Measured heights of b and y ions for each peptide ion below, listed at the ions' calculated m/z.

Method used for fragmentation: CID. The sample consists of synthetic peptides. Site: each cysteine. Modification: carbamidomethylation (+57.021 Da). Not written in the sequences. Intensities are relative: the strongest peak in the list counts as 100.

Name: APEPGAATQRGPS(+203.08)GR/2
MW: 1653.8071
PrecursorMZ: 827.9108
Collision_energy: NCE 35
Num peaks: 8
619.305 1 y4
676.326 5 y5
679.345 100 y12 2+
743.866 16 y13 2+
792.392 2 y14 2+
979.496 4 b10
1036.517 1 b11
1480.703 1 b14

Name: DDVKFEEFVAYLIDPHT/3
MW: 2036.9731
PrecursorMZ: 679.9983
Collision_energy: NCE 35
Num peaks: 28
235.106 5 y4 2+
257.124 7 y2
348.190 1 y6 2+
354.177 29 y3
429.721 4 y7 2+
458.225 2 b4
465.240 3 y8 2+
469.204 44 y4
505.727 3 b8 2+
555.261 11 b9 2+
582.288 45 y5
590.780 23 b10 2+
652.830 4 y11 2+
695.372 15 y6
728.853 60 b12 2+
734.336 1 b6
785.395 100 b13 2+
842.909 21 b14 2+
858.436 12 y7
863.378 3 b7
891.435 2 b15 2+
929.473 5 y8
959.965 1 b16 2+
1010.447 5 b8
1109.515 5 b9
1180.552 10 b10
1343.615 5 b11
1456.699 2 b12

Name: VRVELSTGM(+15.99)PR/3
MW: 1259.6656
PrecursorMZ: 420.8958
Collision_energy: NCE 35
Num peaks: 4
289.142 50 y5 2+
342.706 50 b6 2+
476.229 100 y4
577.276 50 y5

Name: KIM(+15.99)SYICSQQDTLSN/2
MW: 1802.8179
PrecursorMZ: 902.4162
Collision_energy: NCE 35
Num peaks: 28
333.177 5 y3
389.222 7 b3
434.225 4 y4
456.720 1 b7 2+
476.254 4 b4
549.251 6 y5
628.294 2 b10 2+
639.317 30 b5
677.310 15 y6
685.808 3 b11 2+
736.331 31 b12 2+
752.401 100 b6
792.873 59 b13 2+
805.369 15 y7
836.389 77 b14 2+
892.401 14 y8
912.432 27 b7
999.464 20 b8
1052.431 57 y9
1127.522 33 b9
1165.515 26 y10
1255.581 24 b10
1328.579 4 y11
1370.608 16 b11
1415.611 6 y12
1471.656 20 b12
1562.646 3 y13
1584.740 21 b13

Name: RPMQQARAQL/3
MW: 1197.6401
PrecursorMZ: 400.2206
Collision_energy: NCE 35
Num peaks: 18
132.102 5 y1
254.161 38 b2
257.134 14 b4 2+
260.160 3 y2
321.163 13 b5 2+
331.198 2 y3
343.701 10 y6 2+
356.682 39 b6 2+
385.202 9 b3
407.730 5 y7 2+
434.732 6 b7 2+
470.251 8 b8 2+
473.250 35 y8 2+
487.299 9 y4
513.260 4 b4
534.280 100 b9 2+
558.336 11 y5
686.394 8 y6

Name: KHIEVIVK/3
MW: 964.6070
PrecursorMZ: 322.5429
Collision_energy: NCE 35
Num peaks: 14
147.113 12 y1
180.136 8 y3 2+
229.670 12 y4 2+
246.181 56 y2
254.648 16 b4 2+
266.161 8 b2
294.192 8 y5 2+
304.182 100 b5 2+
350.734 12 y6 2+
359.265 36 y3
360.724 16 b6 2+
410.258 8 b7 2+
419.263 4 y7 2+
458.334 28 y4

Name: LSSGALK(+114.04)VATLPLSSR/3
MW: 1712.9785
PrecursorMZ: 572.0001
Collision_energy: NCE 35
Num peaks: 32
201.123 3 b2
262.151 1 y2
280.164 17 y5 2+
336.706 4 y6 2+
349.183 4 y3
387.229 1 y7 2+
416.214 4 b5
422.748 2 y8 2+
435.756 2 b8 2+
462.267 6 y4
471.274 10 b9 2+
472.282 3 y9 2+
521.798 6 b10 2+
529.298 14 b6
559.320 100 y5
578.340 3 b11 2+
593.351 3 y10 2+
626.867 11 b12 2+
649.893 4 y11 2+
672.404 6 y6
683.409 2 b13 2+
685.412 1 y12 2+
713.922 2 y13 2+
757.438 11 y14 2+
771.436 5 b7
773.452 13 y7
800.954 5 y15 2+
844.489 4 y8
870.504 3 b8
941.541 3 b9
943.557 1 y9
1042.589 2 b10

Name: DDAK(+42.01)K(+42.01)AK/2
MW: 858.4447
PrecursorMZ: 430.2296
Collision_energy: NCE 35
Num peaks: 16
147.113 37 y1
218.150 23 y2
231.061 51 b2
236.606 2 b4 2+
302.098 22 b3
315.203 68 y5 2+
321.658 2 b5 2+
357.177 20 b6 2+
372.716 39 y6 2+
388.255 100 y3
472.204 35 b4
558.361 95 y4
629.398 85 y5
642.309 20 b5
713.346 50 b6
744.425 2 y6

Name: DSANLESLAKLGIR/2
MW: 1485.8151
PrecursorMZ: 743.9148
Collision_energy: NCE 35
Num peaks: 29
274.103 11 b3
288.203 21 y2
345.224 71 y3
385.766 2 y7 2+
388.146 3 b4
429.282 3 y8 2+
458.309 100 y4
501.230 2 b5
515.264 2 b10 2+
550.345 8 y10 2+
571.806 2 b11 2+
586.404 6 y5
600.317 2 b12 2+
607.367 26 y11 2+
630.273 10 b6
642.885 19 y12 2+
656.859 5 b13 2+
657.441 3 y6
717.305 7 b7
770.525 7 y7
830.389 1 b8
857.557 2 y8
901.426 1 b9
986.599 1 y9
1029.521 33 b10
1142.605 39 b11
1199.627 15 b12
1213.726 7 y11
1312.711 17 b13

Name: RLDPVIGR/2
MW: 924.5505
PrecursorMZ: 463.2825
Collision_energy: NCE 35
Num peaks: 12
175.119 4 y1
270.192 3 b2
271.176 1 y5 2+
328.690 2 y6 2+
345.224 2 y3
385.219 93 b3
541.346 100 y5
581.341 4 b5
656.373 2 y6
694.425 4 b6
751.446 5 b7
769.457 4 y7